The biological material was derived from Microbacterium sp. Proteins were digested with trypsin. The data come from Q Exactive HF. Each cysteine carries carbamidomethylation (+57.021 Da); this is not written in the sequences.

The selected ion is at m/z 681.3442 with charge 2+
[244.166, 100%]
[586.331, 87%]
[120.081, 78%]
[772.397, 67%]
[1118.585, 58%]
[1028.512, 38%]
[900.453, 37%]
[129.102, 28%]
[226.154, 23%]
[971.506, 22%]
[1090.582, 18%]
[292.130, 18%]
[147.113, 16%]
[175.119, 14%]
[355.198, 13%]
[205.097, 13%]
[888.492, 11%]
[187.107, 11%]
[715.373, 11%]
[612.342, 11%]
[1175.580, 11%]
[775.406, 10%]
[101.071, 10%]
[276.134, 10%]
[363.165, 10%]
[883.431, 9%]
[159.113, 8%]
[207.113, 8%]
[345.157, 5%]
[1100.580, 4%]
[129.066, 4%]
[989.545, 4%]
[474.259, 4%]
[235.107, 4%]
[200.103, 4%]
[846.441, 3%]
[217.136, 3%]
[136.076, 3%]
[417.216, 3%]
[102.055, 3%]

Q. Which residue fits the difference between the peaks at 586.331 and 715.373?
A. For a gap of 129.042, the match is glutamate (E), with residue mass 129.043.

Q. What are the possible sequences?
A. VSFGAQGEPAATAR
Conf.: confident, 99%

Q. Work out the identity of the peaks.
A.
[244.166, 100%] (n/a)
[586.331, 87%] (y(6))
[120.081, 78%] (imm F)
[772.397, 67%] (y(8))
[1118.585, 58%] (n/a)
[1028.512, 38%] (y(11))
[900.453, 37%] (y(9))
[129.102, 28%] (n/a)
[226.154, 23%] (n/a)
[971.506, 22%] (n/a)
[1090.582, 18%] (n/a)
[292.130, 18%] (SFG internal)
[147.113, 16%] (n/a)
[175.119, 14%] (y(1))
[355.198, 13%] (n/a)
[205.097, 13%] (FG internal)
[888.492, 11%] (n/a)
[187.107, 11%] (b(2))
[715.373, 11%] (y(7))
[612.342, 11%] (n/a)
[1175.580, 11%] (y(12))
[775.406, 10%] (n/a)
[101.071, 10%] (imm Q)
[276.134, 10%] (FGA internal)
[363.165, 10%] (SFGA internal)
[883.431, 9%] (y(9)-NH3)
[159.113, 8%] (a(2))
[207.113, 8%] (SF-CO internal)
[345.157, 5%] (n/a)
[1100.580, 4%] (n/a)
[129.066, 4%] (GA internal)
[989.545, 4%] (n/a)
[474.259, 4%] (n/a)
[235.107, 4%] (SF internal)
[200.103, 4%] (AQ internal)
[846.441, 3%] (n/a)
[217.136, 3%] (n/a)
[136.076, 3%] (n/a)
[417.216, 3%] (n/a)
[102.055, 3%] (imm E)
Probably mixed in: QRVVEYITEPK/2 at m/z 681.37, with 147.113: y(1); 244.166: y(2); 474.259: y(4); 612.342: b(5); 775.406: b(6); 888.492: b(7); 989.545: b(8); 1118.585: b(9)